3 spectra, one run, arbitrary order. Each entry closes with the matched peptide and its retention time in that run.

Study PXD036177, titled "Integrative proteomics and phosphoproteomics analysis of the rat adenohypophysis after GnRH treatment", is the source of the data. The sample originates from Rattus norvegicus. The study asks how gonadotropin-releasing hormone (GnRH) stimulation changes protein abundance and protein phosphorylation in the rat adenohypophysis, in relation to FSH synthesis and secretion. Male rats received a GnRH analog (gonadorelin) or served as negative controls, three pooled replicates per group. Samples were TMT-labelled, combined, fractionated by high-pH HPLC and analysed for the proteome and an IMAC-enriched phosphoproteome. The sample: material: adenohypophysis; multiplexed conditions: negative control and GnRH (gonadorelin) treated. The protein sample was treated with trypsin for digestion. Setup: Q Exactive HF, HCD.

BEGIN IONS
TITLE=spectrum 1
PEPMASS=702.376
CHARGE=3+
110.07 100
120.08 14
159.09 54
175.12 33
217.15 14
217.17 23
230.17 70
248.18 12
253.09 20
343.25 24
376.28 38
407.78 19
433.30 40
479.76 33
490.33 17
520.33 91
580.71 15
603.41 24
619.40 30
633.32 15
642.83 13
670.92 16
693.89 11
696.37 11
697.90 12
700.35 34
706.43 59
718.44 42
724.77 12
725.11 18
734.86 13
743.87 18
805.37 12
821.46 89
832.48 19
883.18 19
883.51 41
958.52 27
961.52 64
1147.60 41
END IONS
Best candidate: (+229.16)-IFIN(+0.98)NEWHDSVSGK(+229.16)
Match confidence: 0.98
Lower-ranked matches: none in contention
Identified fragments: 110.07 = imm H, 520.33 = y3, 821.46 = y6, 230.17 = whole tag, 961.52 = b6, 706.43 = y5, 159.09 = imm W, 718.44 = b4, 1147.60 = b7, 433.30 = y2, 376.28 = y1, 700.35 = b9^2, 479.76 = y7^2, 619.40 = y4, 958.52 = y7, 603.41 = b3, 343.25 = b1, 253.09 = internal HD, 832.48 = b5, 743.87 = b10^2, 490.33 = b2, 120.08 = imm F, 734.86 = b10-H2O^2, 642.83 = b8^2, 696.37 = prec-H2O^3
tR = 44.8 min

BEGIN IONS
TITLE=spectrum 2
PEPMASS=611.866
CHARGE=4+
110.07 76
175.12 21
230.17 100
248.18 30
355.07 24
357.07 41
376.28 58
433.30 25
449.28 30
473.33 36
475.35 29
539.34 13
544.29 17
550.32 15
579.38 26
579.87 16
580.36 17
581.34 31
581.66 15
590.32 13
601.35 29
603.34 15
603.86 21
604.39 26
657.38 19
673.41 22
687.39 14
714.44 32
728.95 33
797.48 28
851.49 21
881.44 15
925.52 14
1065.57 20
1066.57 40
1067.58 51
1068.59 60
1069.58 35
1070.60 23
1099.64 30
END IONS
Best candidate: (+229.16)-SLGNIHHK(+229.16)PGGGQVEVK(+229.16)
Match confidence: 0.99
Lower-ranked matches: none in contention
Identified fragments: 230.17 = whole tag, 110.07 = imm H, 376.28 = y1, 728.95 = y10^2, 714.44 = b5, 581.34 = b13^3, 1099.64 = y9, 449.28 = b8^3, 475.35 = y2, 601.35 = b4, 797.48 = y11^2, 604.39 = y3, 673.41 = b8^2, 851.49 = b6, 550.32 = y9^2
tR = 22.4 min

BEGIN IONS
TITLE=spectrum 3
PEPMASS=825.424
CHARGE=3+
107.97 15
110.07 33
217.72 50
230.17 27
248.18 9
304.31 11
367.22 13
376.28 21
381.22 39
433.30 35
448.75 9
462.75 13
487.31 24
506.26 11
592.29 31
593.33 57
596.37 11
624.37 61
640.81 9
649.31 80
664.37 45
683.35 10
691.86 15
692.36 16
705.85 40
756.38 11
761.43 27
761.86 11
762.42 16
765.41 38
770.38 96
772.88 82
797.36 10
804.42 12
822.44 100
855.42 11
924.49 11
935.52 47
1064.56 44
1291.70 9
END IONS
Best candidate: (+229.16)-TGVHHYSGN(+0.98)NIELGTAC(+57.02)GK(+229.16)
Match confidence: 0.95
Lower-ranked matches: none in contention
Identified fragments: 822.44 = y6, 770.38 = b12^2, 649.31 = b10^2, 624.37 = b4, 593.33 = y3, 935.52 = y7, 664.37 = y4, 1064.56 = y8, 705.85 = b11^2, 381.22 = b5^2, 765.41 = y5, 433.30 = y2, 110.07 = imm H, 592.29 = b9^2, 230.17 = whole tag, 761.43 = b5, 487.31 = b3, 376.28 = y1, 462.75 = b6^2, 804.42 = y6-H2O, 855.42 = b14^2, 924.49 = b6, 596.37 = a4, 761.86 = b12-NH3^2, 506.26 = b7^2, 1291.70 = y10, 640.81 = b10-NH3^2
tR = 24.3 min